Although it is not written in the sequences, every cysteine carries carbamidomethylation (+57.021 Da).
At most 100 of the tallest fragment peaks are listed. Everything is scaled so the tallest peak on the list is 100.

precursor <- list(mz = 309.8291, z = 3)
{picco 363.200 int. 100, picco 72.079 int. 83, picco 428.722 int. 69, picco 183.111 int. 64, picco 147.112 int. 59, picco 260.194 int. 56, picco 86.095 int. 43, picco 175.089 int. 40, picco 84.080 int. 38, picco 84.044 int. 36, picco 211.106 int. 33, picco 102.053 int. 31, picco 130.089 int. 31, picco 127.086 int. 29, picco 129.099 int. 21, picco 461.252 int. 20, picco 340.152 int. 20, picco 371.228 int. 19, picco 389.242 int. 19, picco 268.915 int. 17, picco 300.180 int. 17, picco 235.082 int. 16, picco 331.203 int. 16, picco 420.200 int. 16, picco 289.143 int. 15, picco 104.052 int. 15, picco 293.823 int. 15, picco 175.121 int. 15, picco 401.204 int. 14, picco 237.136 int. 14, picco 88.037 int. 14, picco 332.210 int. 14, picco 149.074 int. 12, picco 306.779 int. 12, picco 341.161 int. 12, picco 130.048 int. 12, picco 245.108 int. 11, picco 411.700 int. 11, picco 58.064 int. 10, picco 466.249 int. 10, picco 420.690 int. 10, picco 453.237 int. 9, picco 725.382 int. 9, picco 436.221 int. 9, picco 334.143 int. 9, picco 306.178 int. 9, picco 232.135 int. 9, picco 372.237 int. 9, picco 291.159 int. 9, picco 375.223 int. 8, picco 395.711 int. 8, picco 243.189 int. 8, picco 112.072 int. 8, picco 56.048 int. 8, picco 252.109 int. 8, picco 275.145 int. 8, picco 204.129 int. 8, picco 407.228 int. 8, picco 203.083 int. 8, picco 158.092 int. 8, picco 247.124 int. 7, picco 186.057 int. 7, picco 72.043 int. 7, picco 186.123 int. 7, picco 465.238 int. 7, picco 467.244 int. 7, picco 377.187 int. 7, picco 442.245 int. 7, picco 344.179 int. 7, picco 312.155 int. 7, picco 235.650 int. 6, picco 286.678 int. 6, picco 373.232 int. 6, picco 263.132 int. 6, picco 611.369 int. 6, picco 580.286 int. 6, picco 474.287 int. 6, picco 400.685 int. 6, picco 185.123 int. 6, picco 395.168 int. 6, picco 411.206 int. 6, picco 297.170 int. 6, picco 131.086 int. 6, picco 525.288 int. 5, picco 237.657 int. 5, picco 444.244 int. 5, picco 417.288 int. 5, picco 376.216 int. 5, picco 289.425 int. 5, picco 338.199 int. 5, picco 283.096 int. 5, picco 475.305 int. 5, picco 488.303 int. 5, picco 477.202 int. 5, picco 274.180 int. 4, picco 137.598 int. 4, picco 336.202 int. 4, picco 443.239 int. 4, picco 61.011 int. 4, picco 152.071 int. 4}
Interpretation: AMNHVIDK (confidence 0.98)
Cleavages seen: 6 of 7 | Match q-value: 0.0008
Assignments: y1+ (147.112) | y3+ (375.223) | y4+ (474.287) | y5++ (306.178) | y6+ (725.382) | y6++ (363.200) | y7++ (428.722) | b2+ (203.083) | y1-NH3+ (130.089) | y5-H2O++ (297.170) | y7-NH3++ (420.200) | a2+ (175.089) | imm V (72.079) | imm K-NH3 (84.080) | imm L/I (86.095) | imm M (104.052)

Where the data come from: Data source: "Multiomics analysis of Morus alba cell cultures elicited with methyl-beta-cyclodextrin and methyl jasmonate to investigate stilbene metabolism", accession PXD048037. The sample was obtained from Morus alba. The proteins underwent trypsin digestion. Fragmentation was carried out by CID, with 6550 iFunnel Q-TOF LC/MS as the instrument.